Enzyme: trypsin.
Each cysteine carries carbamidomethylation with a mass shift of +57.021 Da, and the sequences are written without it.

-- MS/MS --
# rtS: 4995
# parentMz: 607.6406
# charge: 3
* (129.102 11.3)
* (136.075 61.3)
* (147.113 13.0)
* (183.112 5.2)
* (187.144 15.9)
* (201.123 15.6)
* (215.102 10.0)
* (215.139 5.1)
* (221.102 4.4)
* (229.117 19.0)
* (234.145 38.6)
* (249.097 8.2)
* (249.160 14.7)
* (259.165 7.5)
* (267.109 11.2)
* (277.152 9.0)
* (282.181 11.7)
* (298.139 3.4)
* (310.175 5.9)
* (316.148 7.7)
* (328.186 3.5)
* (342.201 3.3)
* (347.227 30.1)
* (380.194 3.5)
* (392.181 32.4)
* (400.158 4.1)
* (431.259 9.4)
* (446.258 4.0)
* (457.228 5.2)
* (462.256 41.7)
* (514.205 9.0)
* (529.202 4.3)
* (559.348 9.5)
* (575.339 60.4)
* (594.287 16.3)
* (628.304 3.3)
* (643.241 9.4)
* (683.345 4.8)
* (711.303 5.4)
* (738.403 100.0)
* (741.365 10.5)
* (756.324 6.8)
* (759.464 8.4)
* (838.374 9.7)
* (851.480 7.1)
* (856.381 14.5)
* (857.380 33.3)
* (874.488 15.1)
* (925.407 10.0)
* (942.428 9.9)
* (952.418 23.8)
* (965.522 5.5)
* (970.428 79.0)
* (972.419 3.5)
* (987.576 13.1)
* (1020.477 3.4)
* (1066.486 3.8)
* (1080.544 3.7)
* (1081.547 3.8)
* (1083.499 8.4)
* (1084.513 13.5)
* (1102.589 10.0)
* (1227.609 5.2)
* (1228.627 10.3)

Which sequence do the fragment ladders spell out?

Converting the precursor at m/z 607.6406 (3+) to neutral mass gives 1819.900 Da.

The y ions, taken from the C-terminus, build up from water plus a proton (19.018):
y1 147.113: +128.095 = K
y2 234.145: +87.032 = S
y3 347.227: +113.082 = L/I
y4 462.256: +115.029 = D
y5 575.339: +113.083 = L/I
y6 738.403: +163.064 = Y
y7 851.480: +113.077 = L/I
y8 965.522: +114.042 = N
y9 1080.544: +115.022 = D
y10 1227.609: +147.065 = F
Remainder from the last y ion to MH+: 593.30 = a gap of unknown composition

b series, reading in from the N-terminus, initial value a proton (1.007):
b2 215.102: +214.095 = a gap that could be D + V
b3 328.186: +113.084 = L/I
b4 457.228: +129.042 = E
b5 594.287: +137.059 = H
b6 741.365: +147.078 = F
b7 856.381: +115.016 = D
b8 970.428: +114.047 = N
b9 1083.499: +113.071 = L/I

These singly charged ions give only part of the sequence: [gap 214.095]LEHFDNLYLDLSK. L = Leu or Ile.

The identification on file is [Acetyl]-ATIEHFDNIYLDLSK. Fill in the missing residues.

The gap of 214.095 is [Acetyl]-AT, calculated 214.095.
Peptide mass: 1819.899 Da (calculated).

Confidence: very strong
Labelled peaks: 738.403 y6, 970.428 b8, 136.075 immonium Y, 575.339 y5, 462.256 y4, 234.145 y2, 392.181 internal-YLD, 347.227 y3, 952.418 b8-H2O, 229.117 internal-LD, 594.287 b5, 187.144 internal-TI-CO, 201.123 internal-LS, 249.160 internal-IY-CO, 856.381 b7, 147.113 y1, 129.102 y1-H2O, 267.109 internal-EH, 741.365 b6, 215.102 b2, 942.428 a8, 838.374 b7-H2O, 514.205 internal-HFDN, 277.152 internal-IY, 1083.499 b9, 249.097 internal-EH-H2O, 316.148 internal-DLS, 851.480 y7, 310.175 b3-H2O, 965.522 y8, 457.228 b4, 1227.609 y10, 183.112 internal-LS-H2O, 215.139 internal-TI, 529.202 internal-EHFD, 400.158 internal-HFD, 1081.547 y9 iso1, 1066.486 b9-NH3, 1080.544 y9, 380.194 internal-IEH, 328.186 b3, 298.139 internal-DLS-H2O, 342.201 internal-LDL